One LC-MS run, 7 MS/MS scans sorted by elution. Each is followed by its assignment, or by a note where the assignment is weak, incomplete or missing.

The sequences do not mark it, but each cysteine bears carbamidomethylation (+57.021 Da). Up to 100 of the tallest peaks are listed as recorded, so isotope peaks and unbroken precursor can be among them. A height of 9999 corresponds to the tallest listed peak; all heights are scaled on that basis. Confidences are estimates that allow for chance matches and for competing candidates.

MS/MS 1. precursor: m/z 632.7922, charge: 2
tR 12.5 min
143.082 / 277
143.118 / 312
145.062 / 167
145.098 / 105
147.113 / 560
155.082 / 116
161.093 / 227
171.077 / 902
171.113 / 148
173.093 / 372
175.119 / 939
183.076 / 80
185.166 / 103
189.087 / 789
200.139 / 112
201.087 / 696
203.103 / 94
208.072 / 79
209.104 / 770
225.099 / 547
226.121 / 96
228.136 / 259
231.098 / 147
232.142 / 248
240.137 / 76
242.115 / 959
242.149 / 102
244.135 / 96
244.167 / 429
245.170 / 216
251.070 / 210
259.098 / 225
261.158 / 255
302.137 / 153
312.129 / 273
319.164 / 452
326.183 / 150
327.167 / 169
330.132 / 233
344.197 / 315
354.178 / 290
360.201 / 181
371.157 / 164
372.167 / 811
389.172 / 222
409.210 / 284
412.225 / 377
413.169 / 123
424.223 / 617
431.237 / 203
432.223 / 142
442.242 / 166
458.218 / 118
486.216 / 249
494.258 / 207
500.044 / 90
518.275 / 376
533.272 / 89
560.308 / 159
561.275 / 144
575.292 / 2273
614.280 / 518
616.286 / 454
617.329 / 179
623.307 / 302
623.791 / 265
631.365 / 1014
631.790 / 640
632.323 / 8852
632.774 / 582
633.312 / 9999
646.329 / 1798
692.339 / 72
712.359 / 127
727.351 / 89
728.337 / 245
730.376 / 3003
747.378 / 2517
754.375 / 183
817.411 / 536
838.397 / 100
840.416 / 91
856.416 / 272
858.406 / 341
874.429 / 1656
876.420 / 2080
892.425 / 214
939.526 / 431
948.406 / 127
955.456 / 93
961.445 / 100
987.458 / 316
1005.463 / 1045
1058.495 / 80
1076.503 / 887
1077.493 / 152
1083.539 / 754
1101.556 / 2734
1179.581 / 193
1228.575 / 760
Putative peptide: STAEETAGSAQGR, 99%
Modifications: none; Source protein: Laminin subunit beta-2 (LAMB2, P55268); Protein's organism: Homo sapiens
Interpreted peaks: 161.093 [a2] | 171.077 [b2-H2O] | 175.119 [y1] | 189.087 [b2] | 232.142 [y2] | 242.115 [b3-H2O] | 302.137 [internal TAE] | 330.132 [internal AEE] | 360.201 [y3] | 371.157 [b4-H2O] | 389.172 [b4] | 431.237 [y4] | 518.275 [y5] | 575.292 [y6] | 623.791 [p-H2O^2] | 646.329 [y7] | 747.378 [y8] | 858.406 [y9-H2O] | 876.420 [y9] | 987.458 [y10-H2O] | 1005.463 [y10] | 1058.495 [y11-H2O] | 1076.503 [y11]

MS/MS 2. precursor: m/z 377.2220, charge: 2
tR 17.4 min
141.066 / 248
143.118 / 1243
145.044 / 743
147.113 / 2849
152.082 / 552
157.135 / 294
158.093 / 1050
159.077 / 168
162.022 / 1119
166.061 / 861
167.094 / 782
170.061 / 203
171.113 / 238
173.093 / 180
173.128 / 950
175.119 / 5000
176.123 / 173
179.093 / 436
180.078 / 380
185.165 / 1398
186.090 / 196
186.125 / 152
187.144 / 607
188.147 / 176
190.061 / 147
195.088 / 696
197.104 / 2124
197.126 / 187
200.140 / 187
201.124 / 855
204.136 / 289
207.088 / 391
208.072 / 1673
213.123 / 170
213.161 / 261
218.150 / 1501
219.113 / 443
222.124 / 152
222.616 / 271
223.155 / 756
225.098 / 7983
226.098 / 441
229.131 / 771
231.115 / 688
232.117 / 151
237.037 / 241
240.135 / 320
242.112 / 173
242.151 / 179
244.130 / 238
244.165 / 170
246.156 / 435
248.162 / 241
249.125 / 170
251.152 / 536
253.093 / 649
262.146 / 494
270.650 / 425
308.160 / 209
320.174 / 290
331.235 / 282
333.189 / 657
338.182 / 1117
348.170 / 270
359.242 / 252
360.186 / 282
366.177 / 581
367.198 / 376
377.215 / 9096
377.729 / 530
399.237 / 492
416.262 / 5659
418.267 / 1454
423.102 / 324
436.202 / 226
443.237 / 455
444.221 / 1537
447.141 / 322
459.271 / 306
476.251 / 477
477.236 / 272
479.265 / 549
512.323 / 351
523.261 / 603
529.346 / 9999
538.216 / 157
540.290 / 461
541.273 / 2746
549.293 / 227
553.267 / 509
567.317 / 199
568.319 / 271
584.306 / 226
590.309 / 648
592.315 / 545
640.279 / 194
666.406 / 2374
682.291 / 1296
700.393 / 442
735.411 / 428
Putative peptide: SHLGLAR, 99%
Modifications: none; Source protein: Complement C3 (C3, P01024); Protein's organism: Homo sapiens
Interpreted peaks: 143.118 [internal LG-CO] | 158.093 [y1-NH3] | 171.113 [internal LG] | 175.119 [y1] | 176.123 [y1 13C] | 197.104 [a2] | 207.088 [b2-H2O] | 223.155 [internal HL-CO] | 225.098 [b2] | 229.131 [y2-NH3] | 242.151 [internal GLA] | 246.156 [y2] | 251.152 [internal HL] | 320.174 [b3-H2O] | 338.182 [b3] | 359.242 [y3] | 399.237 [y4-NH3] | 416.262 [y4] | 512.323 [y5-NH3] | 529.346 [y5] | 666.406 [y6]

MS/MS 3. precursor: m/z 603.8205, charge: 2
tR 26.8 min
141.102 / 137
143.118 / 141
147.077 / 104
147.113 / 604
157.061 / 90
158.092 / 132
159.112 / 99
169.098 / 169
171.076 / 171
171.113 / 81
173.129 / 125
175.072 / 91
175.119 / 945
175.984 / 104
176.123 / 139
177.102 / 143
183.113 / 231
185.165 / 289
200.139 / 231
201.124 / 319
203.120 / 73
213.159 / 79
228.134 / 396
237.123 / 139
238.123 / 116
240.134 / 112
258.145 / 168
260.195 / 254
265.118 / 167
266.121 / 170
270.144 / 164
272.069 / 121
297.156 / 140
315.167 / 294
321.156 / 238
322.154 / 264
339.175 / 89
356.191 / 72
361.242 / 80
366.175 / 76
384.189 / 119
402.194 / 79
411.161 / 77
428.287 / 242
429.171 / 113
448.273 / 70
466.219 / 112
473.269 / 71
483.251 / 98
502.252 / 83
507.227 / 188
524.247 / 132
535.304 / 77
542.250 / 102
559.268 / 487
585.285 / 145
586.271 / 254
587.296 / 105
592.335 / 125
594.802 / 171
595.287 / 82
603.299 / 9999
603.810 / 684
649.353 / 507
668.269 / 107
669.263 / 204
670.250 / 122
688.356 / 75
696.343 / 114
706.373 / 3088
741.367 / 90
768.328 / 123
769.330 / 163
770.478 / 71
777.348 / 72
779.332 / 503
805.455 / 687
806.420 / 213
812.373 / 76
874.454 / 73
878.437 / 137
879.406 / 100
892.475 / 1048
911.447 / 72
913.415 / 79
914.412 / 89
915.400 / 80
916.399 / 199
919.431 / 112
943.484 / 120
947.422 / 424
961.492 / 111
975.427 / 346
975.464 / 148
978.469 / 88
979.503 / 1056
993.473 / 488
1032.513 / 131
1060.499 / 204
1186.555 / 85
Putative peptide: GGLSSVGGGSSTIK, 99%
Modifications: none
Interpreted peaks: 143.118 [internal GL-CO] | 147.077 [internal SS-CO] | 147.113 [y1] | 157.061 [internal SS-H2O] | 171.113 [internal GL] | 173.129 [internal LS-CO] | 175.072 [internal SS] | 183.113 [internal LS-H2O] | 200.139 [a3] | 201.124 [internal LS] | 228.134 [b3] | 240.134 [internal GLS-H2O] | 258.145 [internal GLS] | 260.195 [y2] | 297.156 [b4-H2O] | 315.167 [b4] | 361.242 [y3] | 384.189 [b5-H2O] | 402.194 [b5] | 448.273 [y4] | 483.251 [b6-H2O] | 535.304 [y5] | 592.335 [y6] | 649.353 [y7] | 688.356 [y8-H2O] | 706.373 [y8] | 741.367 [b10-H2O] | 805.455 [y9] | 874.454 [y10-H2O] | 892.475 [y10] | 961.492 [y11-H2O] | 979.503 [y11]

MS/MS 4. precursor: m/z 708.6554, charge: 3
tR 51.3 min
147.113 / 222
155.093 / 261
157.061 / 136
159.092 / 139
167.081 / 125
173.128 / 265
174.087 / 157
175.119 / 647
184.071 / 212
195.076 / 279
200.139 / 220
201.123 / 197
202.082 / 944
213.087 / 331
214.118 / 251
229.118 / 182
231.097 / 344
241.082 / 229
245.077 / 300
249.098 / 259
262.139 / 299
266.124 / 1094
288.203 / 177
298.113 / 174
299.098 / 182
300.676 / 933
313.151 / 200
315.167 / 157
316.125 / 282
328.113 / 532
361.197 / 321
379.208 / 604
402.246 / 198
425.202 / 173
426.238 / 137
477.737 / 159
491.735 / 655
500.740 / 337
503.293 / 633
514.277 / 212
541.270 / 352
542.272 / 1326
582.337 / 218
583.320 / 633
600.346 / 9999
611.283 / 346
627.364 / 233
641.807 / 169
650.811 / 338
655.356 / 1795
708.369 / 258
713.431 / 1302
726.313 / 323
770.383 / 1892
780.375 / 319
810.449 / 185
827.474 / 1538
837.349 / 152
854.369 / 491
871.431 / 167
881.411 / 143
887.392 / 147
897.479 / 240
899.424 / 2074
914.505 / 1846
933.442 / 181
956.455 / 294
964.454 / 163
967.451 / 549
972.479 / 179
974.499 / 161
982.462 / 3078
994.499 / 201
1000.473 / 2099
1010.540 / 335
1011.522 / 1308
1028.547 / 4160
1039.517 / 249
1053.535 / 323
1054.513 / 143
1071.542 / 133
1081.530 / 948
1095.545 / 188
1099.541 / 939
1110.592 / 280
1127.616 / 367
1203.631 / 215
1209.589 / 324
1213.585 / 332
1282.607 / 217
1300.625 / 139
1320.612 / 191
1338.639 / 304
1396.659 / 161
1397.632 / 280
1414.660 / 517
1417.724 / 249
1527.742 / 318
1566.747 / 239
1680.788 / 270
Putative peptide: EEANNDLENKIQDWYDK, 90%
Modifications: none; Source protein: Keratin, type I cytoskeletal 9 (KRT9, P35527); Protein's organism: Homo sapiens
Interpreted peaks: 147.113 [y1] | 159.092 [W immonium] | 231.097 [a2] | 241.082 [b2-H2O] | 262.139 [y2] | 425.202 [y3] | 611.283 [y4] | 726.313 [y5] | 837.349 [y6-NH3] | 854.369 [y6] | 933.442 [y15^2] | 967.451 [y7] | 1095.545 [y8] | 1209.589 [y9] | 1320.612 [y10-H2O] | 1338.639 [y10] | 1566.747 [y12] | 1680.788 [y13]

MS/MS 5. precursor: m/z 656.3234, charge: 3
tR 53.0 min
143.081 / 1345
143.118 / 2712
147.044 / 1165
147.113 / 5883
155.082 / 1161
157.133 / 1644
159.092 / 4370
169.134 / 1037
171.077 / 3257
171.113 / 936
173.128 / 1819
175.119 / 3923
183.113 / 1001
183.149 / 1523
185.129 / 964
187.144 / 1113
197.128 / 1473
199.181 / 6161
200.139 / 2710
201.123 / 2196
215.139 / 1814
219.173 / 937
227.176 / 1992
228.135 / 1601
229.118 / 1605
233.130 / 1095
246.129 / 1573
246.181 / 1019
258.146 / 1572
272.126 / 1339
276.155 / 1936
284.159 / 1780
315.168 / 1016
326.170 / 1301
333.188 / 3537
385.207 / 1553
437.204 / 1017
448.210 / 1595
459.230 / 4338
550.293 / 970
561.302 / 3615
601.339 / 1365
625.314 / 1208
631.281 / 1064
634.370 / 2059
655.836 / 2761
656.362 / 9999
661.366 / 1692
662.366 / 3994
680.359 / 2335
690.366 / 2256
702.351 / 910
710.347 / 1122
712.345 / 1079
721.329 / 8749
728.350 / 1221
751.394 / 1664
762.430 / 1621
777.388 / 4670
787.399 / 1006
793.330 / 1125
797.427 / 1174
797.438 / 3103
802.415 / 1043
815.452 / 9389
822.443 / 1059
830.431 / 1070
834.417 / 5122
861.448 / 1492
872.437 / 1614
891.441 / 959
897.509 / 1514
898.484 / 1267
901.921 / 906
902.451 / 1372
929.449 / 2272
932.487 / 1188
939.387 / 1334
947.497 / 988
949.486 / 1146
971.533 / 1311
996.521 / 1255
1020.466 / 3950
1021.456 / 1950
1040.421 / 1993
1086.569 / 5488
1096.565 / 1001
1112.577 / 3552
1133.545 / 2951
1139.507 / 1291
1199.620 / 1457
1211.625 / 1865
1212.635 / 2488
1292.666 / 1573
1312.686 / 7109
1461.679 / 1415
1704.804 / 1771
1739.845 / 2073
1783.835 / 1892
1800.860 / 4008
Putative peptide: NLNEK[+14.0157]DYELLCLDGTR, 70% or NLNE[+14.0157]KDYELLCLDGTR, 10% or NLNEKD[+14.0157]YELLCLDGTR, 5%
Source protein: Serotransferrin (TF, P02787); Protein's organism: Homo sapiens
Interpreted peaks (top candidate): 175.119 [y1] | 200.139 [a2] | 228.135 [b2] | 333.188 [y3] | 437.204 [b7-H2O^2] | 448.210 [y4] | 561.302 [y5] | 710.347 [b6-H2O] | 721.329 [y6] | 728.350 [b6] | 834.417 [y7] | 947.497 [y8] | 1020.466 [b8] | 1133.545 [b9] | 1739.845 [y14]

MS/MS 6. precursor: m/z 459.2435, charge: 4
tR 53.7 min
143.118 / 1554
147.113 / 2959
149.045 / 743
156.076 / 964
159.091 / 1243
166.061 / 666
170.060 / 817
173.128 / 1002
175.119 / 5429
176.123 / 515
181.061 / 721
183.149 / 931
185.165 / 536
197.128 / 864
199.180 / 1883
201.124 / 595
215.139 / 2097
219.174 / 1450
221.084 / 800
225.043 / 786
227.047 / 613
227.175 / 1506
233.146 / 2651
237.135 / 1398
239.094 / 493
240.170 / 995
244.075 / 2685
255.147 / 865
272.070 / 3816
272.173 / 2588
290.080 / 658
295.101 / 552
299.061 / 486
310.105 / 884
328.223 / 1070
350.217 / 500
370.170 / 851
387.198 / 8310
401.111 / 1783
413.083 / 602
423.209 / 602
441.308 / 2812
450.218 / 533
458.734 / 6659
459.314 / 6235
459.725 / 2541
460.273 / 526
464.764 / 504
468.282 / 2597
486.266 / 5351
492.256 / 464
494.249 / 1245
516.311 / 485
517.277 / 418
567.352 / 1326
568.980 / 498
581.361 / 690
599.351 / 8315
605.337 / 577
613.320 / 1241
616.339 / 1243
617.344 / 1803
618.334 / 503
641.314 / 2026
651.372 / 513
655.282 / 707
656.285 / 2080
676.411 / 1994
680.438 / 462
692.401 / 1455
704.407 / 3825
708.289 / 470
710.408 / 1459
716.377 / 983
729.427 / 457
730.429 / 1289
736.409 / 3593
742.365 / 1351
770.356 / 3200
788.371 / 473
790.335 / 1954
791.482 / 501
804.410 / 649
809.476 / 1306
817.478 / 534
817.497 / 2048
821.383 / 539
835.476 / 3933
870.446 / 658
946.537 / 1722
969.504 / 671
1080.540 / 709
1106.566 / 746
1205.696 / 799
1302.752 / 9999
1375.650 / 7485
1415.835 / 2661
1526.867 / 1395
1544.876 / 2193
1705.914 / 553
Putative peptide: ECELPK[+14.0157]IDVHLVPDR, 85% or other, 15%
Modifications: methylation on K6; Source protein: Complement factor H (CFH, P08603); Protein's organism: Homo sapiens
Interpreted peaks: 175.119 [y1] | 176.123 [y1 13C] | 272.070 [b2-H2O] | 290.080 [b2] | 350.217 [internal VHL] | 370.170 [y3-NH3] | 387.198 [y3] | 401.111 [b3-H2O] | 468.282 [internal PK[+14.0157]ID] | 486.266 [y4] | 567.352 [internal PK[+14.0157]IDV] | 599.351 [y5] | 704.407 [internal PK[+14.0157]IDVH] | 736.409 [y6] | 835.476 [y7] | 1080.540 [b9-H2O] | 1205.696 [y10] | 1302.752 [y11] | 1415.835 [y12] | 1526.867 [y13-H2O] | 1544.876 [y13]

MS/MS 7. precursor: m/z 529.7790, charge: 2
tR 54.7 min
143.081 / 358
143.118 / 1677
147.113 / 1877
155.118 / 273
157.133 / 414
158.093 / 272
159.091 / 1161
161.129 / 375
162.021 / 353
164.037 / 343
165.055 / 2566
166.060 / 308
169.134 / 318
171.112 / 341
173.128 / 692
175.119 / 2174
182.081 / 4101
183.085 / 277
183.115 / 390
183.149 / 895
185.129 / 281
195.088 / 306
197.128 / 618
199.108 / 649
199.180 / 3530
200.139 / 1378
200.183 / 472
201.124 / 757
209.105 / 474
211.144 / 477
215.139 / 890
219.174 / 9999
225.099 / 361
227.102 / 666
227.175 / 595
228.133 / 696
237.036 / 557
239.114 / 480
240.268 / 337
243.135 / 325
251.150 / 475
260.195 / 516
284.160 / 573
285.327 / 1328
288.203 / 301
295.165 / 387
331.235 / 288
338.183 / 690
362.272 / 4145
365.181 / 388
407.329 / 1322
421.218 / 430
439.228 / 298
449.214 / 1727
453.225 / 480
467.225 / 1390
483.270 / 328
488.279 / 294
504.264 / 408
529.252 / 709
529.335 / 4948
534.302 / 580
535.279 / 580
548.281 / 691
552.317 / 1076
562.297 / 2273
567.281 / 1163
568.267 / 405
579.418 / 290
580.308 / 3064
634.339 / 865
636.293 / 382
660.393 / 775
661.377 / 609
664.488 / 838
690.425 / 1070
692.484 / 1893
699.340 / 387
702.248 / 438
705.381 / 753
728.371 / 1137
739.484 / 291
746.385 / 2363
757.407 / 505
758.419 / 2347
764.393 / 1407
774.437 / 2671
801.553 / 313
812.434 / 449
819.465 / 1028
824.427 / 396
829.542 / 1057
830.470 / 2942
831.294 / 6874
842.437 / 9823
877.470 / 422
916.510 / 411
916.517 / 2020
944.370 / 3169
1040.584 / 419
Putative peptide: ELSHLPSLY, 98%
Modifications: none; Source protein: Complement component C7 (C7, P10643); Protein's organism: Homo sapiens
Interpreted peaks: 182.081 [y1] | 183.085 [y1 13C] | 215.139 [a2] | 243.135 [b2] | 295.165 [y2] | 439.228 [a4] | 449.214 [b4-H2O] | 467.225 [b4] | 552.317 [a5] | 562.297 [b5-H2O] | 580.308 [b5] | 746.385 [b7-H2O] | 764.393 [b7] | 877.470 [b8]

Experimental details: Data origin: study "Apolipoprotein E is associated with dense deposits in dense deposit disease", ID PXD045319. Origin (species): Homo sapiens. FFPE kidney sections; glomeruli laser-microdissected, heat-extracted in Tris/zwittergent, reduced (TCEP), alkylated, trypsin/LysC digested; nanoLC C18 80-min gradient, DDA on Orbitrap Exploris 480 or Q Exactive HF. The sample: material: laser-microdissected glomeruli (FFPE kidney biopsy); clinical group: dense deposit disease. Protease: trypsin.